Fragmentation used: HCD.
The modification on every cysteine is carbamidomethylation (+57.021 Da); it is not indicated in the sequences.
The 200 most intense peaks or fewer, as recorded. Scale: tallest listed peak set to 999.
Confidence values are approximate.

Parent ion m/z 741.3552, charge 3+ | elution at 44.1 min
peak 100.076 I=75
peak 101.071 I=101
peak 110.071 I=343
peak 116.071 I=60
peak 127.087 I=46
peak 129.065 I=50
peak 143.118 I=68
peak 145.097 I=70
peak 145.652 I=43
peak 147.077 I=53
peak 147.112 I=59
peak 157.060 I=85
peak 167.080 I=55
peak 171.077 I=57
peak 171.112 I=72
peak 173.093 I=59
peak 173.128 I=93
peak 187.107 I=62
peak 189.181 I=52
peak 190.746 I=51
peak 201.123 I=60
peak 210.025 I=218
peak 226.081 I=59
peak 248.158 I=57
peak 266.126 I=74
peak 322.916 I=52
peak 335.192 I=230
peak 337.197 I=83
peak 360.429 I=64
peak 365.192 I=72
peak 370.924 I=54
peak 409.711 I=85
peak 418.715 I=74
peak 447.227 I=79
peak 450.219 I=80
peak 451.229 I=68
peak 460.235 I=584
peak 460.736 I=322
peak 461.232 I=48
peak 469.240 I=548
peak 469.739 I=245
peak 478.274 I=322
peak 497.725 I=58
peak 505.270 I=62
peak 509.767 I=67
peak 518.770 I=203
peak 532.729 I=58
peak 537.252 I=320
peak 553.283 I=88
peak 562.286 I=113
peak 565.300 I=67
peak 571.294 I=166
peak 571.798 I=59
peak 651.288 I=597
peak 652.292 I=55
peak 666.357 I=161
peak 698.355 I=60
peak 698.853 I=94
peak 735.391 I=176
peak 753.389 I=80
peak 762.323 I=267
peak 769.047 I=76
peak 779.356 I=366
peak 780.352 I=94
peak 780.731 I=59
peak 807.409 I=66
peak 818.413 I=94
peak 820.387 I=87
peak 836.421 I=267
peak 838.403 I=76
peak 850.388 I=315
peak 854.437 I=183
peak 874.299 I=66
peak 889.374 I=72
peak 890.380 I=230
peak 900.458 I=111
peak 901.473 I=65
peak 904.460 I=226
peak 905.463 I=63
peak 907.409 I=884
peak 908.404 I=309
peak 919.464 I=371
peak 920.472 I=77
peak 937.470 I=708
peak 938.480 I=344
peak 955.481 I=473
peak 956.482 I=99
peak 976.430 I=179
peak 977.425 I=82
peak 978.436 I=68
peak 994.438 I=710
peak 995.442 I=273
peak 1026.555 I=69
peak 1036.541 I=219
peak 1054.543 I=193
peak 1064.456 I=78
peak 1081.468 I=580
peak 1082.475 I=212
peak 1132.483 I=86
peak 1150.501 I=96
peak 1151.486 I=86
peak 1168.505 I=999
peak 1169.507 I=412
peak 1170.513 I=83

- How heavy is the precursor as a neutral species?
  Result 2221.044 Da; calc: (m/z − 1.00728) × 3.

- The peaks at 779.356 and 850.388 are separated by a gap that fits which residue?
  The residue mass of alanine (A) is 71.037, which matches the gap of 71.032.

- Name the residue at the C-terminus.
  It is lysine (K).

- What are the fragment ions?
  y1 +K: 147.112
y2 +T: 248.158
y3 +S: 335.192
y4 +D: 450.219
y5 +S: 537.252
y6 +N: 651.288
y7 +Q: 779.356
y8 +A: 850.388
y9 +G: 907.409
y10 +S: 994.438
y10^2+: 497.725
y11 +S: 1081.468
y12 +S: 1168.505
b2 +VA: 171.112
b4 +GH: 365.192
b5 +L: 478.274
b6 +S: 565.300
b7 +T: 666.357
b8 +S: 753.389
b9 +T: 854.437
b10 +T: 955.481
b11 +V: 1054.543
b12^2+ +S: 571.294
y2-17^2+: 116.071
y7-17: 762.323
y9-17: 890.380
y10-18: 976.430
y11-17: 1064.456
y11-17^2+: 532.729
y12-18: 1150.501
y12-17: 1151.486
b9-18: 836.421
b9-18^2+: 418.715
b10-18: 937.470
b10-18^2+: 469.240
b11-18: 1036.541
b11-18^2+: 518.770
b12-18^2+: 562.286
a2: 143.118
a4: 337.197
a11: 1026.555
int AG: 129.065
int LS-28: 173.128
int VS: 187.107
int LS: 201.123
int AGH: 266.126
Q immonium: 101.071
H immonium: 110.071
b10-18^2+ isotope: 469.739
b12^2+ isotope: 571.798
y6 isotope: 652.292
y7 isotope: 780.352
y9 isotope: 908.404
b10-18 isotope: 938.480
b10 isotope: 956.482
y10 isotope: 995.442
y11 isotope: 1082.475
y12 isotope: 1169.507
y12 2nd isotope: 1170.513

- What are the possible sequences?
  VAGHLSTSTTVSSSGAQNSDSTK (prob. 0.99)

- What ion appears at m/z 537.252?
  The annotation at m/z 537.252 is y5, which stands for the last 5 residues (SDSTK), charge 1+.

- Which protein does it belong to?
  Pogo transposable element with ZNF domain (POGZ, Q7Z3K3), residues 61 to 83.